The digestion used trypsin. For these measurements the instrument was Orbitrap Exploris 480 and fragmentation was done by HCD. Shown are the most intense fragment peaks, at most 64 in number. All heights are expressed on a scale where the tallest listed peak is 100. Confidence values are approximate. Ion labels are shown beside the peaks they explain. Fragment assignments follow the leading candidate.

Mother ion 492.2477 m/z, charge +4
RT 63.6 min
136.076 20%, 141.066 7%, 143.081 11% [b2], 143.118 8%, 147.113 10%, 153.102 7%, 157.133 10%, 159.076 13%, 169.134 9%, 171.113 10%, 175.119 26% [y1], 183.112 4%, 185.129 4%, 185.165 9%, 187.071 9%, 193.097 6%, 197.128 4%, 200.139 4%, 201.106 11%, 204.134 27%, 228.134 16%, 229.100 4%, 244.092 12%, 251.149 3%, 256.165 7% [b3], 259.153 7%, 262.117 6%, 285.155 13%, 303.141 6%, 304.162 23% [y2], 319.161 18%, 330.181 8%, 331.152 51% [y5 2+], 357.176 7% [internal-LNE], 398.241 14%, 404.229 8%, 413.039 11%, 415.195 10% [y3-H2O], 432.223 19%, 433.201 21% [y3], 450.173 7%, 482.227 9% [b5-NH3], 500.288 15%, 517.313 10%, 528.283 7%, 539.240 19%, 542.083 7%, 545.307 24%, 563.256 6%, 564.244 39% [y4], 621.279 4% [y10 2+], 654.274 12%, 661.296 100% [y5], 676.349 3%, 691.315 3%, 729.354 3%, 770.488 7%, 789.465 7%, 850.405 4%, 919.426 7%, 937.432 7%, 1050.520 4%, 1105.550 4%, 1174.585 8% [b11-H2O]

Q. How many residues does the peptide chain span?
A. 17 residues.

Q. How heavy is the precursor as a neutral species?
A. 1964.962 Da, which is the difference m/z − 1.00728 multiplied by 4.

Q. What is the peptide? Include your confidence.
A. AALNEIIHDQSLPMEER - near certain

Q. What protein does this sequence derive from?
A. Small ribosomal subunit protein uS14 (rpsN, A1B040), residues 25 to 41.

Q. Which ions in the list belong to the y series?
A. y1, y2, y3, y4, y5 and y10.

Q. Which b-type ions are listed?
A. b2 and b3.